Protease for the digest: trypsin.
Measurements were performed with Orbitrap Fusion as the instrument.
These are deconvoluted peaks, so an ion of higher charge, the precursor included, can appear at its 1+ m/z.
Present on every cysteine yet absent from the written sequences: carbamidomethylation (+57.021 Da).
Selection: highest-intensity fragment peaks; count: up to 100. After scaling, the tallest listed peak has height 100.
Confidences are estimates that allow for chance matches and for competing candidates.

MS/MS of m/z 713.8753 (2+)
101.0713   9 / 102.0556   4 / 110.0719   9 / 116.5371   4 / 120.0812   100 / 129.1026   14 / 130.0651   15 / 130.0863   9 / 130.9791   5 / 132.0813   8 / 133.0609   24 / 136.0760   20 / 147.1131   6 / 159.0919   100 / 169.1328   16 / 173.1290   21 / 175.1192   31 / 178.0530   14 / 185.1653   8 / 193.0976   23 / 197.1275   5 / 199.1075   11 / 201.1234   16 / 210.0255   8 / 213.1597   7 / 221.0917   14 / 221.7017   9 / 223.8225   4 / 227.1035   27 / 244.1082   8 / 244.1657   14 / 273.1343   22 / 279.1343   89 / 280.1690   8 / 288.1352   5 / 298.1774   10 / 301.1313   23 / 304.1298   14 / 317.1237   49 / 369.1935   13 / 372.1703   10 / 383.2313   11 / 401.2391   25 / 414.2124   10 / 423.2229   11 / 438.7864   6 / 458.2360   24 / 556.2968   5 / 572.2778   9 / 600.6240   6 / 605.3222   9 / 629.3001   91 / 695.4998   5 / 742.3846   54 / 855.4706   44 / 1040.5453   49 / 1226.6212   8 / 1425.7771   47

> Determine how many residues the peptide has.
Its length is 13 residues.

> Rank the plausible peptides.
VTWGQLLGNPADR, probability 99%

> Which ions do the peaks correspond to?
101.07	Imm-Q
159.09	Imm-W
173.13	a2
175.12	y1
201.12	b2
369.19	b3-H2O
458.24	y4
572.28	b5
629.30	y6
742.38	y7
855.47	b8
1040.55	y10
1226.62	y11

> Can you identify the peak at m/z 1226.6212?
Assignment for m/z 1226.6212: y11, i.e. the last 11 residues (WGQLLGNPADR), charge 1+.

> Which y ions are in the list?
y1, y4, y6, y7, y10 and y11.

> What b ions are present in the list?
b2, b5 and b8.